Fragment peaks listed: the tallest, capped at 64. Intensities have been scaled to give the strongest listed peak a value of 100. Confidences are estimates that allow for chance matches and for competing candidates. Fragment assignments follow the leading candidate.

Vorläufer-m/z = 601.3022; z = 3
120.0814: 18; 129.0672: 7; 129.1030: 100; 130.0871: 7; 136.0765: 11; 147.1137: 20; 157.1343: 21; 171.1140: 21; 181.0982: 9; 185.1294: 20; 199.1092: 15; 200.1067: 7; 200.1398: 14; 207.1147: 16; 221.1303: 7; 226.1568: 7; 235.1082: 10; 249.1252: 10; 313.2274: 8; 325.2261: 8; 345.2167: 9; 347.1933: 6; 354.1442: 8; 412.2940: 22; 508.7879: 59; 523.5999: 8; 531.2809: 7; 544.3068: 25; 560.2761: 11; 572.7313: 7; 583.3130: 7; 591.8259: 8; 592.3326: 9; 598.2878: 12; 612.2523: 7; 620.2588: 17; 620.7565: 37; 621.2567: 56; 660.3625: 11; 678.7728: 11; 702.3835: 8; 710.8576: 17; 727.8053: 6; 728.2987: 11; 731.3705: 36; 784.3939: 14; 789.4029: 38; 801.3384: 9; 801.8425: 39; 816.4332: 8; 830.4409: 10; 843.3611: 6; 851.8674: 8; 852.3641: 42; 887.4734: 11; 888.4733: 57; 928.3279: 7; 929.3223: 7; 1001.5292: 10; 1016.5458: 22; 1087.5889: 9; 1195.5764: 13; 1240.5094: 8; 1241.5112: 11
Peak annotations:
120.0814 → immonium F
129.1030 → y1-H2O
130.0871 → y1-NH3
136.0765 → immonium Y
147.1137 → y1
207.1147 → a2
235.1082 → b2
598.2878 → y10(2+)
710.8576 → y12(2+)
784.3939 → y13(2+)
1195.5764 → y10
Top hit: AYFPKPTYSEGEREK (prob. 90%)
Chemical formula: C82H120N20O26; Matched intensity: 22%; Bonds covered: 4 of 14; From protein: Adenylyl-sulfate kinase (C3Y92_07835, A0A4P6HKT4); Neutral mass: 1800.885 Da
Likely co-fragmented peptide: LAKVEAELAEK (2+), giving b2 185.1294, b3 313.2274, y3 347.1933, b4 412.2940, y6 660.3625, y7 789.4029, y8 888.4733

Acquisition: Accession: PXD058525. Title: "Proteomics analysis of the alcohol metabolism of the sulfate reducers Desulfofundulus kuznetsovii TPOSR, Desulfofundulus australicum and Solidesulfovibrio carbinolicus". Mid-exponential cells pelleted, sonicated, reduced (DTT), urea-denatured, acrylamide-alkylated, protein aggregation capture on magnetic beads, on-bead trypsin digestion, C8 cleanup; label-free nLC-MS/MS on Orbitrap Exploris 480. The sample: material: cells; genotype: wild type; treatment: electron donor: ethanol; dose: 20 mM; medium: sulfate basal medium with cobalt and vitamin B12; time: mid-exponential phase. Proteolysis was carried out with trypsin. The mass spectrometer used was Orbitrap Exploris 480, with HCD as the fragmentation method.